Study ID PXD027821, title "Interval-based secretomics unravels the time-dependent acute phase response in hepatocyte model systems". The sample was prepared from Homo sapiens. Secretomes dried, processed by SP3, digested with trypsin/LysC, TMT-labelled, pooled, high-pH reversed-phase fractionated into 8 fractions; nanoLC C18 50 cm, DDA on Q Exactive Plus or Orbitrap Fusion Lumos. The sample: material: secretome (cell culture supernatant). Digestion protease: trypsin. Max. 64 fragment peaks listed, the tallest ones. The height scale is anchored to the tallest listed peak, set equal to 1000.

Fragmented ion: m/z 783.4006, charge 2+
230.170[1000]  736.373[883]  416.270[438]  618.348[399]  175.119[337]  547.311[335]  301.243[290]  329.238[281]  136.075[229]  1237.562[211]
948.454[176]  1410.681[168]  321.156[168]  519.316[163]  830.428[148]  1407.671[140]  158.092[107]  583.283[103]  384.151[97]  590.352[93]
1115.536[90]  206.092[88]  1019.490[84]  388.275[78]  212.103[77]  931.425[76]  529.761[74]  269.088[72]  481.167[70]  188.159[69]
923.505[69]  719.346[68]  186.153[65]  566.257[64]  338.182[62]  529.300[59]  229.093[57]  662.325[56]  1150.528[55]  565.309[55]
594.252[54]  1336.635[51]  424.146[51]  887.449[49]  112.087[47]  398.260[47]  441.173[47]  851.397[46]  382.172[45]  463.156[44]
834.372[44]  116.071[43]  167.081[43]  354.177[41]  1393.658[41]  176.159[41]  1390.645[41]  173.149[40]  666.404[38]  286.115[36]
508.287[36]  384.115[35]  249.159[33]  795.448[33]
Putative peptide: (tmt)-VSMAPDGNGGLYR
ID confidence: 99%
Mods: a TMT 6/10/11-plex tag on the N-terminus | Formula: C64[13C]4H109N18[15N]O21S | Monoisotopic mass: 1564.7871 Da | Error: -0.3 ppm | Protein: UDP-N-acetylhexosamine pyrophosphorylase (UAP1, Q16222) | Location: 216-228 | Taxon: Homo sapiens | Order not fixed by the main ion series: none
Interpreted peaks: 112.087 = imm. R-NH3; 136.075 = imm. Y; 158.092 = y1-NH3; 175.119 = y1; 229.093 = int. GNG; 230.170 = tag ion; 286.115 = int. GNGG; 301.243 = a1; 321.156 = y2-NH3; 329.238 = b1; 338.182 = y2; 384.151 = int. PDGN; 388.275 = a2; 398.260 = b2-H2O; 416.270 = b2; 441.173 = int. PDGNG; 508.287 = y4; 519.316 = a3; 529.300 = b3-H2O; 547.311 = b3; 565.309 = y5; 590.352 = a4; 618.348 = b4; 662.325 = y6-NH3; 719.346 = y7-NH3; 736.373 = y7; 830.428 = b6; 834.372 = y8-NH3; 851.397 = y8; 887.449 = b7; 931.425 = y9-NH3; 948.454 = y9; 1019.490 = y10; 1115.536 = b10; 1150.528 = y11; 1237.562 = y12